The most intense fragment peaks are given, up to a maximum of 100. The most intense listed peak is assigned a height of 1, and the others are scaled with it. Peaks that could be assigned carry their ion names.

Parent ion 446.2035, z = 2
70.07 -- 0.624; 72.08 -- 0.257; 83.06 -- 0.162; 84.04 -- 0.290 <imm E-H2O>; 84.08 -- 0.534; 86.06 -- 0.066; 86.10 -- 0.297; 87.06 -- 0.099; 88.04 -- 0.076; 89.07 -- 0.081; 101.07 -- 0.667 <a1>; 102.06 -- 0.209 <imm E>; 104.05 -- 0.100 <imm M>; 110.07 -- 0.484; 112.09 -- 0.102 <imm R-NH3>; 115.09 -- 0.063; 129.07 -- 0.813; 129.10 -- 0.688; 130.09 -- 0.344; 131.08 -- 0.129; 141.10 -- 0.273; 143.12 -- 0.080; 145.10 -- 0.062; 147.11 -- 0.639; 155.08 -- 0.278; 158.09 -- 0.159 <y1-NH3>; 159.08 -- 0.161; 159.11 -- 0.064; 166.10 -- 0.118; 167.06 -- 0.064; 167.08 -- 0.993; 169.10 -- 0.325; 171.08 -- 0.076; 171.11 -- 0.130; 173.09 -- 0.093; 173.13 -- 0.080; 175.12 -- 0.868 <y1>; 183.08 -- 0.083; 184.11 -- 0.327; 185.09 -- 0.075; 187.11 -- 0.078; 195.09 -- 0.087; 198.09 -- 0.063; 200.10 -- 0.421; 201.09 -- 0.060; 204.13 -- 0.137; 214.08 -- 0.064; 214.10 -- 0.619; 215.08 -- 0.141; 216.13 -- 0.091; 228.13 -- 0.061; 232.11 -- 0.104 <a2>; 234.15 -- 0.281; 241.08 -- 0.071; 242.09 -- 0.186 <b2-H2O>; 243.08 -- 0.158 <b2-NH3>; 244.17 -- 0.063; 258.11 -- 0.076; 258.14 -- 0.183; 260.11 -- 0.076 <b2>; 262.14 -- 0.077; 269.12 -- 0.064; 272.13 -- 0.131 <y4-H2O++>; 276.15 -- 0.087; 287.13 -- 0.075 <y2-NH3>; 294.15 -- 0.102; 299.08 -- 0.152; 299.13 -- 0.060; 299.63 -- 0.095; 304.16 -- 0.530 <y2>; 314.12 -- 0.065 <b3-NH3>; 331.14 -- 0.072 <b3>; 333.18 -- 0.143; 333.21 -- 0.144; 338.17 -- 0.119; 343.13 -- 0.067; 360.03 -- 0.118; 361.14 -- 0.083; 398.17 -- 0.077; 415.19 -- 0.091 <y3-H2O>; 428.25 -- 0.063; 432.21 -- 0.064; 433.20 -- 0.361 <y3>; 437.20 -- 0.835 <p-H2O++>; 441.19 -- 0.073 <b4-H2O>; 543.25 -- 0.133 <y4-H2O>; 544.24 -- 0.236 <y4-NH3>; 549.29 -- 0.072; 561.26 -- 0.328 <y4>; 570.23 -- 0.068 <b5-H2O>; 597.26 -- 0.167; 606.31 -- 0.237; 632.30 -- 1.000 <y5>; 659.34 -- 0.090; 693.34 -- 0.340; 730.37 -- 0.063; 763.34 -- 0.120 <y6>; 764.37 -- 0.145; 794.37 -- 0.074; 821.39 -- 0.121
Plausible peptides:
#1 QMAQEER | 99%
Chemical formula: C34H58N12O14S
Precursor mass error: +0.9 ppm
Matched intensity: 34%
Cleavages seen: 6 of 6
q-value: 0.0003
From protein: Spliceosome RNA helicase DDX39B homolog (hel-1, Q18212)
Protein positions: 316-322
Protein's organism: Caenorhabditis elegans
Measured neutral mass: 890.392 Da
Order taken from the database: none

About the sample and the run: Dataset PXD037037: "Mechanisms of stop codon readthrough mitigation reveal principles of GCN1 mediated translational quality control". The study's record names Caenorhabditis elegans and Homo sapiens. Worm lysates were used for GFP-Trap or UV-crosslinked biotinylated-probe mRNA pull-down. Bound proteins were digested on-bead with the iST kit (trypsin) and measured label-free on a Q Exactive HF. Digestion of the proteins employed trypsin. The measurements used Q Exactive HF as the mass spectrometer and HCD for fragmentation.